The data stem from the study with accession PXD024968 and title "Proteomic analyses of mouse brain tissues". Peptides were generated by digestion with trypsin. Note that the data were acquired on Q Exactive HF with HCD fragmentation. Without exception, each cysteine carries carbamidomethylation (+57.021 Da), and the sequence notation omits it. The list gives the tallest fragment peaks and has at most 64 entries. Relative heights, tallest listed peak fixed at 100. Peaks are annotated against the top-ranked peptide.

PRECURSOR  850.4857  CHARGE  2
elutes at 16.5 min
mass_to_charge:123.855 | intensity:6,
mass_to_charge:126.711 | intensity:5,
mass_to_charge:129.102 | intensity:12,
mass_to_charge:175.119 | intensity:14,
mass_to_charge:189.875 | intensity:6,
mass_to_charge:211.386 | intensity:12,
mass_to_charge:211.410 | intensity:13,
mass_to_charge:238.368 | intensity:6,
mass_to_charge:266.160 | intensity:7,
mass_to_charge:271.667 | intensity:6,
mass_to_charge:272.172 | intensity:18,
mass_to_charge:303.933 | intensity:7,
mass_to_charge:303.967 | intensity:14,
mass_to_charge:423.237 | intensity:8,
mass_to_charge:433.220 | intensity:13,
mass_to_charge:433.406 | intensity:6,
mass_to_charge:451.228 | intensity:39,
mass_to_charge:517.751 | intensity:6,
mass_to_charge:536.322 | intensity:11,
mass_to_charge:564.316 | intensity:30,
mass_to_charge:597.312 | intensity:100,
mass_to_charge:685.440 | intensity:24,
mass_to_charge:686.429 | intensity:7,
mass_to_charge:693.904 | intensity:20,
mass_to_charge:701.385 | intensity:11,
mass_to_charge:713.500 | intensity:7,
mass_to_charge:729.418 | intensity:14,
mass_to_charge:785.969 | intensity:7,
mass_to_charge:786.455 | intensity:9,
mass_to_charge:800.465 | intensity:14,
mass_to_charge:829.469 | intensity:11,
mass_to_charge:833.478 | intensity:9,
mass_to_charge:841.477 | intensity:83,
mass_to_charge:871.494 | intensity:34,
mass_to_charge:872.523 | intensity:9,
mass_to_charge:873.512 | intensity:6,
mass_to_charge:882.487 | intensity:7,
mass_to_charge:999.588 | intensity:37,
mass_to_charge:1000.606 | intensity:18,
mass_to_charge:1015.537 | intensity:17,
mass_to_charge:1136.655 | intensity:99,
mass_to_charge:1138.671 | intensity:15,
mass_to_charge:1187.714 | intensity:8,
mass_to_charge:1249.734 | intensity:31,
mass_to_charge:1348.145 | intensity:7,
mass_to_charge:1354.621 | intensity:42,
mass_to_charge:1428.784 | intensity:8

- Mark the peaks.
  175.119	y(1)
272.172	y(2)
685.440	y(6)
800.465	y(7)
871.494	y(8)
999.588	y(9)
1136.655	y(10)
1249.734	y(11)
693.904	y(12)++
729.418	y(13)++
785.969	y(14)++
451.228	b(4)
564.316	b(5)
701.385	b(6)
829.469	b(7)
1015.537	b(9)
1428.784	b(13)
433.220	b(4)-H2O
882.487	b(8)-H2O
423.237	a(4)
536.322	a(5)
841.477	precursor-H2O++
266.160	HK internal

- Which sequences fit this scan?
  * ELAHIHKADITAKPR | very high

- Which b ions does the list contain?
  b4, b5, b6, b7, b9 and b13.

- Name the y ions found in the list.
  y1, y2, y6, y7, y8, y9, y10, y11, y12, y13 and y14.

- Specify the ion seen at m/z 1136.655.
  m/z 1136.655 is identified as y(10), representing the last 10 residues (HKADITAKPR), charge 1+.